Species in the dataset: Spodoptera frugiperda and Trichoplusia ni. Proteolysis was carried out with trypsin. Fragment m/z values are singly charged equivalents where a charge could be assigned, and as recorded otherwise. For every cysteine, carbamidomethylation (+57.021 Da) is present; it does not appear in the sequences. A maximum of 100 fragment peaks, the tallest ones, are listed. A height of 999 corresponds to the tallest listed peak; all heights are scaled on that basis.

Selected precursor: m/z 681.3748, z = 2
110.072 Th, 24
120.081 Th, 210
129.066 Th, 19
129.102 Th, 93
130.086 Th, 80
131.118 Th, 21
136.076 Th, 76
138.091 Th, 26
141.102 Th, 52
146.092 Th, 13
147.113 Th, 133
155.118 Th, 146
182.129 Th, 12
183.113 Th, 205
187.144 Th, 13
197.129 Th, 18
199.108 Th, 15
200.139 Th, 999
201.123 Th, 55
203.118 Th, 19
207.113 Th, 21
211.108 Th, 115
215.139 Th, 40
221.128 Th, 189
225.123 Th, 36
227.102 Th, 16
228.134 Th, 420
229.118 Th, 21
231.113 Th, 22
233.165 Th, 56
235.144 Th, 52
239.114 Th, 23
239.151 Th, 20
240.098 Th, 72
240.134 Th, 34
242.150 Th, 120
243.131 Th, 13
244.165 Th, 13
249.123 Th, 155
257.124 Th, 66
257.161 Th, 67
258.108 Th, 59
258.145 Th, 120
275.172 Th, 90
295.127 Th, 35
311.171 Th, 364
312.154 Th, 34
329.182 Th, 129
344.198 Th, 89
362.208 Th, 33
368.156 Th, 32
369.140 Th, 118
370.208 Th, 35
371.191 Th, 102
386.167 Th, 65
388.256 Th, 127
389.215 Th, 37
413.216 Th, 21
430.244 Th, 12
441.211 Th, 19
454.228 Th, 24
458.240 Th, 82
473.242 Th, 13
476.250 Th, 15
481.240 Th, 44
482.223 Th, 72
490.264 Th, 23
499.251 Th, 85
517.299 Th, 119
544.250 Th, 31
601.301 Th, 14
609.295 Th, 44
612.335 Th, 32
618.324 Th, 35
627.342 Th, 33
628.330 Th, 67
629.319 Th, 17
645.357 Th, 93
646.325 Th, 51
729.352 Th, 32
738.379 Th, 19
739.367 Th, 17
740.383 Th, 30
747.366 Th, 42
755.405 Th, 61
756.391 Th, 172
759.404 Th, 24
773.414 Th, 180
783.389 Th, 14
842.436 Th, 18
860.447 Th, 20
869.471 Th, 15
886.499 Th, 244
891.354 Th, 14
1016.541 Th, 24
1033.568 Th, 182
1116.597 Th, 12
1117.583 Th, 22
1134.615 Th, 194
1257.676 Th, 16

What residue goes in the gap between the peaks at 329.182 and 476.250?
Subtraction gives 147.068, which matches the residue mass of phenylalanine (F) (147.068).

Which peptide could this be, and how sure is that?
NLTFIQQELQK
Reliability: 99%
Other contenders: none

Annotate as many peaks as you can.
147.11 (y1), 275.17 (y2), 388.26 (y3), 517.30 (y4), 645.36 (y5), 773.41 (y6), 886.50 (y7), 1033.57 (y8), 1134.62 (y9), 228.13 (b2), 329.18 (b3), 476.25 (b4), 129.10 (y1-H2O), 130.09 (y1-NH3), 257.16 (y2-H2O), 258.15 (y2-NH3), 627.34 (y5-H2O), 628.33 (y5-NH3), 755.41 (y6-H2O), 756.39 (y6-NH3), 869.47 (y7-NH3), 1016.54 (y8-NH3), 1116.60 (y9-H2O), 1117.58 (y9-NH3), 211.11 (b2-NH3), 311.17 (b3-H2O), 312.15 (b3-NH3), 458.24 (b4-H2O), 200.14 (a2), 187.14 (internal-LT-CO), 197.13 (internal-LT-H2O), 215.14 (internal-LT), 221.13 (internal-TF-CO), 231.11 (internal-TF-H2O), 240.10 (internal-QE-H2O), 242.15 (internal-IQ), 249.12 (internal-TF), 257.12 (internal-QQ), 258.11 (internal-QE), 344.20 (internal-LTF-H2O), 362.21 (internal-LTF), 368.16 (internal-QQE-H2O), 370.21 (internal-IQQ), 371.19 (internal-QEL), 386.17 (internal-QQE), 490.26 (internal-TFIQ), 499.25 (internal-IQQE), 120.08 (immonium F)